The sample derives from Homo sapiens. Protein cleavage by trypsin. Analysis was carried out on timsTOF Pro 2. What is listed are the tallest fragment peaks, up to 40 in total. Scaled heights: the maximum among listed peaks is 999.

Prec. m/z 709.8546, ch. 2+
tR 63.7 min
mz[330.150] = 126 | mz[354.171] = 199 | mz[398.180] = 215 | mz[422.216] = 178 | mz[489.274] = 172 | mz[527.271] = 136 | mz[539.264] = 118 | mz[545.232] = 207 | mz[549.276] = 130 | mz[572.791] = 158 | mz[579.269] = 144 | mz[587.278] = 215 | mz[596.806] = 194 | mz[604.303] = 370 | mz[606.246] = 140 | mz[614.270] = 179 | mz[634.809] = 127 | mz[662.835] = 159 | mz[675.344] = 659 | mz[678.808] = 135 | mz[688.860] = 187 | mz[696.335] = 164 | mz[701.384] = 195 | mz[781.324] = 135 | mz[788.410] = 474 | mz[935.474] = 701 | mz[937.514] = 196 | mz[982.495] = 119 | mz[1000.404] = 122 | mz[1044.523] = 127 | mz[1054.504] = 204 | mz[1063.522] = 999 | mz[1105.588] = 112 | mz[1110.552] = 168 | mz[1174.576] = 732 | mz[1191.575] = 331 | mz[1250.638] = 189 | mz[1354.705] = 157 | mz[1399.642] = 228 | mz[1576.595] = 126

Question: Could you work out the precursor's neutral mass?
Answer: The value is 1417.695 Da, the product of (m/z − 1.00728) and 2.

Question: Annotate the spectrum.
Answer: y4 (489.274), y5 (604.303), y6 (675.344), y8 (935.474), y9 (1063.522), y10 (1191.575), y5-NH3 (587.278), b5-NH3 (614.270)

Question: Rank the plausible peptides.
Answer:
- NIQQM[Oxidation]LADSINR (prob. 0.99)

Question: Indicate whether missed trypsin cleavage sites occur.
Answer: No missed cleavages.

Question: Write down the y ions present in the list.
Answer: y4, y5, y6, y8, y9 and y10.

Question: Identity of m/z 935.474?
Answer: m/z 935.474 corresponds to y8, i.e. the last 8 residues (MLADSINR), charge 1+.